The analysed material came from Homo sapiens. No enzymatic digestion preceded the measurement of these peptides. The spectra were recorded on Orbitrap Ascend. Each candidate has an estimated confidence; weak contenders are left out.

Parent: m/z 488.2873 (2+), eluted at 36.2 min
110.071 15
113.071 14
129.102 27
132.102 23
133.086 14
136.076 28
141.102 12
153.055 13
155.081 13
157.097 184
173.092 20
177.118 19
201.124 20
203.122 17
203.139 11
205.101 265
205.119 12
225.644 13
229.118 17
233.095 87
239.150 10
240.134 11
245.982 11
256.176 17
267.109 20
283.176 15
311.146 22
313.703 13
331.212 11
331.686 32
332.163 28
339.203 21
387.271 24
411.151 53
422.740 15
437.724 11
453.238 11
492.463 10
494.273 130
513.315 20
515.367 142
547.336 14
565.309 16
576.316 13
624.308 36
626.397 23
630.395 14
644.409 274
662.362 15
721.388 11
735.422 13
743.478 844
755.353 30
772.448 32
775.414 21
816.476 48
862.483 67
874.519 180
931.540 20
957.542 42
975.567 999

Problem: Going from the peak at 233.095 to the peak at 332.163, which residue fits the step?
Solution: Peak-to-peak difference 99.068; matches valine (V), residue mass 99.068.

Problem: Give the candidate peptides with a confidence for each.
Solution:
1. TMVEKRVL (0.99)

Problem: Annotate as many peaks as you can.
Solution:
- y1, 132.10
- y3, 387.27
- y4, 515.37
- y5, 644.41
- y6, 743.48
- y7, 874.52
- b2, 233.10
- b3, 332.16
- b7^2, 422.74
- y5-18, 626.40
- y5-18^2, 313.70
- a2, 205.10
- prec, 975.57
- VE-28 internal, 201.12
- VE internal, 229.12
- RV internal, 256.18
- VEKR internal, 513.32

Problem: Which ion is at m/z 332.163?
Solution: At m/z 332.163: b3, corresponding to the first 3 residues (TMV), charge 1+.

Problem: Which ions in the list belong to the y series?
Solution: y1, y3, y4, y5, y6 and y7.

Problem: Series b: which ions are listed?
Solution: b2, b3 and b7.